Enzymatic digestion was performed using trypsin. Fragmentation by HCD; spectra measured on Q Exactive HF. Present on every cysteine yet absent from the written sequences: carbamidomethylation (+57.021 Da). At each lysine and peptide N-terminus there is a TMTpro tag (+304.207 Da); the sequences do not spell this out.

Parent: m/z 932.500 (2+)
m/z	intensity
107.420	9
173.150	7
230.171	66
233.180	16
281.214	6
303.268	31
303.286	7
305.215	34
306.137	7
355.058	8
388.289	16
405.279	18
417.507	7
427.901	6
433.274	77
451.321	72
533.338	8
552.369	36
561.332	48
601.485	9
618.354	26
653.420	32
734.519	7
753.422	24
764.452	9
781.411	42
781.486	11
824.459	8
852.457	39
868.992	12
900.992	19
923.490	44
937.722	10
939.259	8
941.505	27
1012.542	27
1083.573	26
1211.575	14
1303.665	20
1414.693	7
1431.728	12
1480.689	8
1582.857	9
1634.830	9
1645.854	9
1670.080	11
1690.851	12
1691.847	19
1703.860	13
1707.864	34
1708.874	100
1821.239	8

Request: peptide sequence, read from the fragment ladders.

The precursor, m/z 932.500 with charge state 2+, has neutral mass 1862.985 Da.

y series, C-terminal end first, starting from the mass of water plus a proton (19.018):
y1 451.321: +432.303 = K(+304.21)
y2 552.369: +101.048 = T
y3 653.420: +101.051 = T
y5 941.505: +288.085 = a gap that could be C(+57.02) + Q
y6 1012.542: +71.037 = A
y7 1083.573: +71.031 = A
y9 1303.665: +220.092 = a gap that could be G + Y
y10 1431.728: +128.063 = Q
MH+ - last y ion: 432.26 = Q with the terminal +304.21

In the b series, reading runs from the N-terminus and begins at a proton (1.007):
b1 433.274: +432.267 = Q with the terminal +304.21
b2 561.332: +128.058 = Q
b3 618.354: +57.022 = G
b4 781.411: +163.057 = Y
b5 852.457: +71.046 = A
b6 923.490: +71.033 = A
b8 1211.575: +288.085 = a gap that could be C(+57.02) + Q
From the final b ion to the full peptide (MH+, water subtracted): 634.41 = an unresolved gap

Putting the steps together: QQGYAA[288.085]TTK. This is not a full sequence.

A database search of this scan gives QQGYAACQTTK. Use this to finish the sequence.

Gap 288.085 -> C(+57.02)Q (288.089)
Whole peptide: calculated 1862.981 Da, measured 1862.985.

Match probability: 99%
Peak identities:
  305.22 tag ion
  405.28 a1
  433.27 b1
  451.32 y1
  533.34 a2
  552.37 y2
  561.33 b2
  618.35 b3
  653.42 y3
  753.42 a4
  764.45 y4-NH3
  781.41 b4
  824.46 a5
  852.46 b5
  923.49 b6
  941.51 y5
  1012.54 y6
  1083.57 y7
  1211.58 b8
  1303.67 y9
  1414.69 y10-NH3
  1431.73 y10